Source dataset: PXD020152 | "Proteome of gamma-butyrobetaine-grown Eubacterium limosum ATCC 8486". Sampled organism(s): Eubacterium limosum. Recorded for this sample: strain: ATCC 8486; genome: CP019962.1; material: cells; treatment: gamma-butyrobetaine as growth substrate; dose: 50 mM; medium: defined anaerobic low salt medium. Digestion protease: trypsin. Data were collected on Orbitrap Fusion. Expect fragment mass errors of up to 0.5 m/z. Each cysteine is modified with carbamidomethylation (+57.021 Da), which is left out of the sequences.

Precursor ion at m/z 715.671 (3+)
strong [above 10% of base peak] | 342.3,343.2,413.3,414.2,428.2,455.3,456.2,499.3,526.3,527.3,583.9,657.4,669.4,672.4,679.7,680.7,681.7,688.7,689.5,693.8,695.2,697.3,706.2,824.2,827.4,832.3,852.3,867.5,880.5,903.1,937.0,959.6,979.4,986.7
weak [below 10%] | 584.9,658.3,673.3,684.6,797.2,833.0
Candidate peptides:
  GAVLASDAFFPFDDCATAAAK [0.90]
Formula: C96H141N23O31S; Intensity explained: 39%; Cleavages seen: 6 of 20; Order taken from the database: G1-V3, D7-F9, P11-K21
Ions assigned:
342.3: y4-H2O
343.2: y4-NH3 or b8 2+
499.3: b6
583.9: y11 2+
657.4: y12 2+
824.2: y15 2+
832.3: b9
867.5: y16 2+
903.1: y17 2+
959.6: y18 2+
979.4: b10